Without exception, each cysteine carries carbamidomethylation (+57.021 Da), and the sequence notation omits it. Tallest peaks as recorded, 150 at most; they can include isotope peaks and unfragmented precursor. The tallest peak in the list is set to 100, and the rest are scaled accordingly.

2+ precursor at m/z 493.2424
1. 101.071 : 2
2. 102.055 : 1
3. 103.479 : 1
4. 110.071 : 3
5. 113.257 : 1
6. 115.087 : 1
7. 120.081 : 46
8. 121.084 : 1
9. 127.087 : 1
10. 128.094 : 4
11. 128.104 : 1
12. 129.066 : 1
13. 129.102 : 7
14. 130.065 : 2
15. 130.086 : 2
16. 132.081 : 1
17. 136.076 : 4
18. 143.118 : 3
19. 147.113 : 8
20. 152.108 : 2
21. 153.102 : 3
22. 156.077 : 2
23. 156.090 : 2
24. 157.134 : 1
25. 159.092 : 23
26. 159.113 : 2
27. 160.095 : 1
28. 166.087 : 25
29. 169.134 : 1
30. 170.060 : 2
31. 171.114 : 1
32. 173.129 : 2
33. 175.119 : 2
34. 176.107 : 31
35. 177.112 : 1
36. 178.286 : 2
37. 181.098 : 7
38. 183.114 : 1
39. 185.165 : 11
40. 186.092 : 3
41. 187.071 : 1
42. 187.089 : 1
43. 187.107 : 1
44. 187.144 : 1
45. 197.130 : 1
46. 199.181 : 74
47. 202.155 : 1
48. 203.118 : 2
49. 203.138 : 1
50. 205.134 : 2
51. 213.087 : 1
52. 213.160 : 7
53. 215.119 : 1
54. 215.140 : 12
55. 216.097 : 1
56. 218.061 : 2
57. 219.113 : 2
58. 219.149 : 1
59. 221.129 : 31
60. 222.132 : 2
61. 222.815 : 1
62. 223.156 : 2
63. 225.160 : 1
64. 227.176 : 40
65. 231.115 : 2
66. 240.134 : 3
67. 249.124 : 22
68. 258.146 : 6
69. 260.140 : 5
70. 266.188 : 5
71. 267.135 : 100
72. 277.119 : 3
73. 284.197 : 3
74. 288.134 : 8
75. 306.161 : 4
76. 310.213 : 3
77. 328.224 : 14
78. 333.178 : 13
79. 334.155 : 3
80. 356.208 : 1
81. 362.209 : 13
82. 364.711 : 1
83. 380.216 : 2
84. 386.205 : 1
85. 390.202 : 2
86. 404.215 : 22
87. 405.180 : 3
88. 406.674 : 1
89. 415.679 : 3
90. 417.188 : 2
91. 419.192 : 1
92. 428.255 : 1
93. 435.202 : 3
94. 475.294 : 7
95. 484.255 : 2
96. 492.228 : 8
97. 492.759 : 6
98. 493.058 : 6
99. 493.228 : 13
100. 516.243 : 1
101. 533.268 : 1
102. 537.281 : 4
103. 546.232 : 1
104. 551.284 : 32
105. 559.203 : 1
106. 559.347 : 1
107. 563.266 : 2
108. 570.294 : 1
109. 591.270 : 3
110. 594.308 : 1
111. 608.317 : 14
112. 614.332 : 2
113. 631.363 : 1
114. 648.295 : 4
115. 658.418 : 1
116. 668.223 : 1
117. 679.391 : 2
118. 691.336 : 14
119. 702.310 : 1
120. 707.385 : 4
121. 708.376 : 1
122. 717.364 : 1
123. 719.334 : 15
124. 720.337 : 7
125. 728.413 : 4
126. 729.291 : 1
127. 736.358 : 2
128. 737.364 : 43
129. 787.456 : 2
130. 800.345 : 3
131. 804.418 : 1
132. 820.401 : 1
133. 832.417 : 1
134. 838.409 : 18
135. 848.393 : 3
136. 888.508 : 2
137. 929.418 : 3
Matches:
- FTWFAGEK [99%]
Modifications: none; Elemental formula: C49H64N10O12; Theoretical neutral mass: 984.4705 Da; Precursor error: -0.3 ppm; Bonds covered: 6 of 7; Source protein: Glutathione S-transferase Mu 5 (Gstm5, P48774); Protein's organism: Mus musculus; Measured neutral mass: 984.470 Da
Ion assignments: 101.071 int. AG-CO, 102.055 immonium E, 120.081 immonium F, 121.084 immonium F iso1, 129.066 int. AG, 129.102 y1-H2O, 130.086 y1-NH3, 147.113 y1, 159.092 immonium W, 160.095 immonium W iso1, 187.071 int. GE, 219.113 int. FA, 221.129 a2, 222.132 a2 iso1, 231.115 b2-H2O, 249.124 b2, 258.146 y2-H2O, 260.140 int. TW-CO, 288.134 int. TW, 306.161 int. WF-CO, 333.178 y3, 334.155 int. WF, 386.205 y4-H2O, 404.215 y4, 405.180 int. FAGE, 435.202 b3, 533.268 y5-H2O, 551.284 y5, 737.364 y6, 820.401 y7-H2O, 838.409 y7

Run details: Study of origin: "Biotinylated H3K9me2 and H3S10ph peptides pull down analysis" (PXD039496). The sample derives from Mus musculus. The sample: strain: EGFP-SSC cell line; material: spermatogonial stem cell lysate; treatment: H3S10ph peptide bait; time: 48 h differentiation co-culture; extract: biotin-streptavidin peptide pull-down, on-bead digest. The proteins were cleaved with trypsin. The mass spectrometer used for acquisition was Orbitrap Fusion Lumos. Charge deconvolution was applied to those fragments whose charge was readable.